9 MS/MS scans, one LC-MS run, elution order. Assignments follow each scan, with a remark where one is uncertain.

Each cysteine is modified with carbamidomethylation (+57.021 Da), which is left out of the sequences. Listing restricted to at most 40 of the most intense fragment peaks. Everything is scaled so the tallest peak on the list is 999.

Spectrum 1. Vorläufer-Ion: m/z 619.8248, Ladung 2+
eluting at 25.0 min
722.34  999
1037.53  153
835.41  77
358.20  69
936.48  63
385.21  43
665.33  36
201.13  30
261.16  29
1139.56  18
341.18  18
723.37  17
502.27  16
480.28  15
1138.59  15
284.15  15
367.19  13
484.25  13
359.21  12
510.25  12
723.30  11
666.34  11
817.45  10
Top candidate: VTTTIGYGSPNK as its M+1 isotope
Match probability: 90%
Matched intensity: 95%
Ions assigned:
722.34 y7
1037.53 y10
835.41 y8
358.20 y3
936.48 y9
385.21 b4-H2O
665.33 y6
201.13 b2
261.16 y2
341.18 y3-NH3
502.27 y5
1138.59 y11
284.15 b3-H2O
484.25 y5-H2O
359.21 y3 M+1
510.25 y10-H2O(2+)
817.45 y8-H2O

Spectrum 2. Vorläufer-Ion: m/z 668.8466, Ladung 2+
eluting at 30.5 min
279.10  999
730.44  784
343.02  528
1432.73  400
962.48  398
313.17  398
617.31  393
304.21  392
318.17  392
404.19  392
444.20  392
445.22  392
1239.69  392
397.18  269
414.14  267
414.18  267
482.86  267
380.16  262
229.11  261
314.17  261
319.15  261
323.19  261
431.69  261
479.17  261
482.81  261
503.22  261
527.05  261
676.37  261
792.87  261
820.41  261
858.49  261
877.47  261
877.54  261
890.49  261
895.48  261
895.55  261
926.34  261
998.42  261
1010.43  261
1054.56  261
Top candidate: YDTVQAVQLGSR
Match probability: 70%
Ions assigned:
279.10 b2
730.44 y7
380.16 b3
858.49 y8

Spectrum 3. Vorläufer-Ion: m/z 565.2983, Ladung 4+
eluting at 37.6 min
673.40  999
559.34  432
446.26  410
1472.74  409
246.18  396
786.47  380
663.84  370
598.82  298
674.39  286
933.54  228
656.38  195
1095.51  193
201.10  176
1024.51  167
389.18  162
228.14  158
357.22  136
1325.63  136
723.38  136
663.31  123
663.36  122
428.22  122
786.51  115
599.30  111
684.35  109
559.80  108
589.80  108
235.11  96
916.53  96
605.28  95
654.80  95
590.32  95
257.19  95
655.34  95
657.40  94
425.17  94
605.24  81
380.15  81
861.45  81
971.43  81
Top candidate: KKPYQTDYATEFLNIAEVK
Match probability: 99%
Matched intensity: 71% | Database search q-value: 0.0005
Ions assigned:
673.40 y6
559.34 y5
446.26 y4
1472.74 b12
246.18 y2
786.47 y7
598.82 b10(2+)
933.54 y8
656.38 y6-NH3
1095.51 b9
1024.51 b8
389.18 internal-PYQ
228.14 internal-LN
357.22 y3-H2O
1325.63 b11
663.31 b11(2+)
428.22 internal-NIAE
589.80 b10-H2O(2+)
235.11 internal-YA
916.53 y8-NH3
654.80 b11-NH3(2+)
257.19 b2
861.45 b7

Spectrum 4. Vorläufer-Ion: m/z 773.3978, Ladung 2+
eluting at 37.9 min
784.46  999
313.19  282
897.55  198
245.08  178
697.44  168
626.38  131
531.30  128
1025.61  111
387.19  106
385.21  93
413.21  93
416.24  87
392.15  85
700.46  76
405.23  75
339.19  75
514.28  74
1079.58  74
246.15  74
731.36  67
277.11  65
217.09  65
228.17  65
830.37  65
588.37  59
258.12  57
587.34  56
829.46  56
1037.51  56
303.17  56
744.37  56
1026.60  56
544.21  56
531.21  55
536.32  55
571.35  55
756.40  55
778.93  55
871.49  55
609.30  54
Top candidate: DEFEQISAPILQR
Match probability: 99%
Matched intensity: 47% | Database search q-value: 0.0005
Ions assigned:
784.46 y7
897.55 y8
245.08 b2
697.44 y6
626.38 y5
1025.61 y9
392.15 b3
217.09 a2
303.17 y2
1026.60 y9 M+1

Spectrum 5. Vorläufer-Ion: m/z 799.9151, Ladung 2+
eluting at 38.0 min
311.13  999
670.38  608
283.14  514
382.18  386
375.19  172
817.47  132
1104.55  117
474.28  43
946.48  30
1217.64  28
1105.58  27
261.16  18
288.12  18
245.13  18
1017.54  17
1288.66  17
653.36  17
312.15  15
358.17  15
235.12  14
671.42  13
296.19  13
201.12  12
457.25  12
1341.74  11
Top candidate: FYAISAEFPVVNNK
Match probability: 99%
Matched intensity: 97% | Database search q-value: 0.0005
Ions assigned:
311.13 b2
670.38 y6
283.14 a2
382.18 b3
375.19 y3
817.47 y7
1104.55 y10
474.28 y4
946.48 y8
1217.64 y11
261.16 y2
288.12 internal-SAE
1017.54 y9
1288.66 y12
653.36 y6-NH3
358.17 y3-NH3
296.19 internal-PVV
201.12 internal-IS
457.25 y4-NH3

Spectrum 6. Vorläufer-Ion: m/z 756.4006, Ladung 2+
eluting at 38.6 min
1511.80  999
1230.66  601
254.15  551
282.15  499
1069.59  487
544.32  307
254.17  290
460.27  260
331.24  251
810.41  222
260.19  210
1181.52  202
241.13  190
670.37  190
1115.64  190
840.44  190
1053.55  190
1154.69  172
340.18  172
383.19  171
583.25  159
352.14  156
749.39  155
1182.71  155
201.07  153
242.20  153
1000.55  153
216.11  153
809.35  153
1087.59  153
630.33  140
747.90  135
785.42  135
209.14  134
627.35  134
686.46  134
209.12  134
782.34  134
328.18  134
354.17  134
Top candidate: QPNGDKQLSVNGIAA
Match probability: 60%
Ions assigned:
544.32 y6
1115.64 y11
1000.55 y10
747.90 precursor-NH3(2+)

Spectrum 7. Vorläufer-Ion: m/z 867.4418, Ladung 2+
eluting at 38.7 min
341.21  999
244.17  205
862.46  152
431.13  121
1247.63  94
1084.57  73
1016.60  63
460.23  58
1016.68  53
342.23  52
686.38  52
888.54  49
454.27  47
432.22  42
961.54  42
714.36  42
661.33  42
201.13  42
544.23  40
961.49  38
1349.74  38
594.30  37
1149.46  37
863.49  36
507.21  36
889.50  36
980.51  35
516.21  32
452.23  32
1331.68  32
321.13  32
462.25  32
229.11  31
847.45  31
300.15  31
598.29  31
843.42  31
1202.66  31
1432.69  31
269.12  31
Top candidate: QTGSLYTDWDLLPPK
Match probability: 90%
Matched intensity: 48% | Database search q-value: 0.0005
Ions assigned:
341.21 y3
244.17 y2
1247.63 y10
1084.57 y9
1149.46 b10-H2O
269.12 b3-H2O

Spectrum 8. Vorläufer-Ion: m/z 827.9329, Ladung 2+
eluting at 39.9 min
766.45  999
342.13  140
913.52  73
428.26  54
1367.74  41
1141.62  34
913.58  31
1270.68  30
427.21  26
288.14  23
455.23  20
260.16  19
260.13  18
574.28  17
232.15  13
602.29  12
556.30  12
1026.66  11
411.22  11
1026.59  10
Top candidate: TWPEDIFPLQPVGR
Match probability: 99%
Matched intensity: 91% | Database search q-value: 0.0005
Ions assigned:
766.45 y7
342.13 internal-PED
913.52 y8
428.26 y4
1367.74 y12
1141.62 y10
1270.68 y11
288.14 b2
260.13 a2
232.15 y2
556.30 y5
1026.59 y9

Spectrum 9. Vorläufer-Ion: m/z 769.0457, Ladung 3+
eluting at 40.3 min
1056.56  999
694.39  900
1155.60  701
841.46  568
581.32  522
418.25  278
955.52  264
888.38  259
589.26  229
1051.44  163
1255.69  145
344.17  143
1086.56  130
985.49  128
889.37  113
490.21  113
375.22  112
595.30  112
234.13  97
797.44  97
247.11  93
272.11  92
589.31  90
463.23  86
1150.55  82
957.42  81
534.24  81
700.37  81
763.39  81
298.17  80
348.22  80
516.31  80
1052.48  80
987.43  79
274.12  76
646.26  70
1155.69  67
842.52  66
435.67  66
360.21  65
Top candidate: VM(ox)LDNPSDYVVTNFLYATAR
Match probability: 99%
Matched intensity: 68% | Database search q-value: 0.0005
Ions assigned:
1056.56 y9
694.39 y6
1155.60 y10
841.46 y7
581.32 y5
418.25 y4
955.52 y8
888.38 b8
589.26 b5
1051.44 b9
247.11 b2
1150.55 b10
700.37 y12-H2O(2+)
763.39 precursor-NH3(3+)

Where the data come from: Sampled organism(s): Corchorus olitorius. The study builds a reference extracellular matrix (cell wall) proteome of jute seedlings, the stem-rot-susceptible cultivar O-4. The ECM fraction was purified by mechanical disruption and CaCl2 extraction, checked for purity against crude extract and supernatants on 1-D gels, and gel bands of the enriched fraction were identified by LC-MS/MS in three biological replicates. Experimental condition: strain: O-4; material: seedling. Proteins were digested with trypsin. Source instrument: TripleTOF 6600.